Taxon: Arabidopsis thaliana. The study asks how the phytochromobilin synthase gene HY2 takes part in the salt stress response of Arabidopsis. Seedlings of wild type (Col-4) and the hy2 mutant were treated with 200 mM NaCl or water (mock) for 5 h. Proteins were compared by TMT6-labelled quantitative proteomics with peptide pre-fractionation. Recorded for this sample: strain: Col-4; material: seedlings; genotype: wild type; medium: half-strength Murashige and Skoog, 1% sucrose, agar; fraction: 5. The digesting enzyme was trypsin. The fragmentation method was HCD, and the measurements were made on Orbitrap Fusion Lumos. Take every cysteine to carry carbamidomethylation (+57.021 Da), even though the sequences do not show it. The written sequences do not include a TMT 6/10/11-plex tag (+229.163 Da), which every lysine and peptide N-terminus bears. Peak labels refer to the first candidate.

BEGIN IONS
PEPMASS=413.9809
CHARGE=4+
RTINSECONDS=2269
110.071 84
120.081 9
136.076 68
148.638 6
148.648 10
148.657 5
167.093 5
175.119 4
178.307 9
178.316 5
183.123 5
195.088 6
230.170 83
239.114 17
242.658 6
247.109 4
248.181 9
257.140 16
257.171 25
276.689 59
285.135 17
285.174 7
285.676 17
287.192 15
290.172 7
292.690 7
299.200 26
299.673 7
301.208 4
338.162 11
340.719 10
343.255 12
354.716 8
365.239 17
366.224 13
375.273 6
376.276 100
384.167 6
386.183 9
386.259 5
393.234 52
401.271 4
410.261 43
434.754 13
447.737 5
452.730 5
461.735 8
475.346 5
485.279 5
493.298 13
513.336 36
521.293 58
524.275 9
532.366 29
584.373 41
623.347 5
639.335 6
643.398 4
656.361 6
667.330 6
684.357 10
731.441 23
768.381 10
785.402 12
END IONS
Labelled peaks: 376.276 [y1], 110.071 [imm(H)], 230.170 [intact tag], 136.076 [imm(Y)], 521.293 [b2], 393.234 [b1], 584.373 [y3], 513.336 [y2], 257.171 [y2²⁺], 731.441 [y4], 365.239 [a1], 239.114 [TH internal], 285.135 [HF internal], 257.140 [HF-CO internal], 434.754 [y5²⁺], 366.224 [y4²⁺], 493.298 [a2], 785.402 [b4], 768.381 [b4-NH3], 684.357 [b3], 386.183 [THF internal], 120.081 [imm(F)], 461.735 [b5²⁺], 290.172 [y5³⁺], 292.690 [y3²⁺], 656.361 [a3], 667.330 [b3-NH3], 485.279 [y6²⁺], 452.730 [b5-H2O²⁺]
Suggested sequence: YQYTHFAHK
Assignment confidence: near certain
PTMs: only the fixed ones
Calculated monoisotopic mass: 1651.8877 Da
Intensity explained: 67%
Backbone bonds with an ion: 8 of 8
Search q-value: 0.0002